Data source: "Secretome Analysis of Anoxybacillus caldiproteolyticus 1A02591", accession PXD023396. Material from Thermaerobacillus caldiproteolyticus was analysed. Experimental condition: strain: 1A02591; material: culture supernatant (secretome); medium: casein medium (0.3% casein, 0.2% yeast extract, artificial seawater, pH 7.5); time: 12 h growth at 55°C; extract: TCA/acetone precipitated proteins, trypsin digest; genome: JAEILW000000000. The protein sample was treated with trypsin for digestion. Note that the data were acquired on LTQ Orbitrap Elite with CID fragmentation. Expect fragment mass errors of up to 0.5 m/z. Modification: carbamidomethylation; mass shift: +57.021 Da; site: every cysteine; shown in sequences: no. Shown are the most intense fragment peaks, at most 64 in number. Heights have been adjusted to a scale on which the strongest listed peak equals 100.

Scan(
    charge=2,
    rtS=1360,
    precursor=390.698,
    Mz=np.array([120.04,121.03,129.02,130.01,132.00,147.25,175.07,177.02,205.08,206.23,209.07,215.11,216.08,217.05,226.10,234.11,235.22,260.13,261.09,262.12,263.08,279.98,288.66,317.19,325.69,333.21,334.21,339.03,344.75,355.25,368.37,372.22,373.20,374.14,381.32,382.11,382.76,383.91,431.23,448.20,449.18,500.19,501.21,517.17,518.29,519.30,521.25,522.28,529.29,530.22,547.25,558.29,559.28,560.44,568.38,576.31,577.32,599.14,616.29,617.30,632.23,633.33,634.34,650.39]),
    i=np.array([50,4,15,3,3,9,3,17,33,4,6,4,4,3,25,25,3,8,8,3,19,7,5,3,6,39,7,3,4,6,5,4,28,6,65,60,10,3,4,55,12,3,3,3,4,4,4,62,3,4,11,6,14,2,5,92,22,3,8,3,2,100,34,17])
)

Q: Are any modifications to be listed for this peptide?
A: No modifications to list.

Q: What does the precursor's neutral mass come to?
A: Subtract 1.00728 from the m/z and multiply the result by 2: 779.381 Da.

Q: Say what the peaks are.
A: 129.02 y1-H2O; 147.25 y1; 177.02 a2; 205.08 b2; 234.11 y2; 333.21 y3 or b3; 448.20 y4 or b4; 519.30 a5; 529.29 b5-H2O; 530.22 b5-NH3; 547.25 b5; 558.29 y5-H2O; 559.28 y5-NH3; 560.44 y5-NH3 13C; 576.31 y5; 577.32 y5 13C; 633.33 y6

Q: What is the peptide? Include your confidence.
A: FGQDVSK
ID confidence: 99%

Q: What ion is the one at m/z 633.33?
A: m/z 633.33 is assigned as y6, that is, the last 6 residues (GQDVSK), charge 1+.

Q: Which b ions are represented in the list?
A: b2 and b5.